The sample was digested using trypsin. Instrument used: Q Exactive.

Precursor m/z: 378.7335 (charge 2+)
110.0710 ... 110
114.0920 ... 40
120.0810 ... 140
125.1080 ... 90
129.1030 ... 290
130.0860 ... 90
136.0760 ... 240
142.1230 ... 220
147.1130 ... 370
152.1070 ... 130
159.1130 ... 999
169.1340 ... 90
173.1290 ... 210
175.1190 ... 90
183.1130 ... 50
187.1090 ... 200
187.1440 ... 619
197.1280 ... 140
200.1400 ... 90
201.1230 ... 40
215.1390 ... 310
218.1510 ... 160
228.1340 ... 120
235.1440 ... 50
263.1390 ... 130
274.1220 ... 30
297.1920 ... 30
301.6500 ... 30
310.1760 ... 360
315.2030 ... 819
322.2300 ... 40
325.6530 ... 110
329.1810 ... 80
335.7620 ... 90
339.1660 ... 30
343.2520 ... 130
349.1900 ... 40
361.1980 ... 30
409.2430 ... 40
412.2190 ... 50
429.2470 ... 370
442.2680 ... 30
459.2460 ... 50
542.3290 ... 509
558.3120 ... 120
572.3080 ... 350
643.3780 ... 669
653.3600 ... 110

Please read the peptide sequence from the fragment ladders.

Precursor: m/z 378.7335; charge: 2+; neutral mass: 755.452 Da.

The y series goes from the C-terminus, and its starting value is water plus a proton (19.018):
y1 147.1130: +128.0952 = K
y2 218.1510: +71.0380 = A
y3 315.2030: +97.0520 = P
y4 429.2470: +114.0440 = N
y5 542.3290: +113.0820 = L/I
y6 643.3780: +101.0490 = T
What remains between the final y ion and the whole peptide (MH+)? 113.08 = L/I

b series, N-terminal end first, starting from the mass of a proton (1.007):
b2 215.1390: +214.1317 = maybe L/I + T; order not shown
b4 442.2680: +227.1290 = maybe A + R, or L/I + N, or Q + V; order not shown
End of the b ladder to MH+ - H2O: 296.18 = a gap that this step does not resolve

The peptide matched here is LTINPAK; its mass is calculated as 755.454 Da. Telling L from I takes more than these masses.

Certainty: secure, 99%
Ion assignments: y1-H2O = 129.1030; y1-NH3 = 130.0860; y1 = 147.1130; a2 = 187.1440; b2-H2O = 197.1280; y2-H2O = 200.1400; y2-NH3 = 201.1230; b2 = 215.1390; y2 = 218.1510; int IN = 228.1340; y3-H2O = 297.1920; y3 = 315.2030; int TIN = 329.1810; y4-NH3 = 412.2190; y4 = 429.2470; b4 = 442.2680; y5 = 542.3290; y6 = 643.3780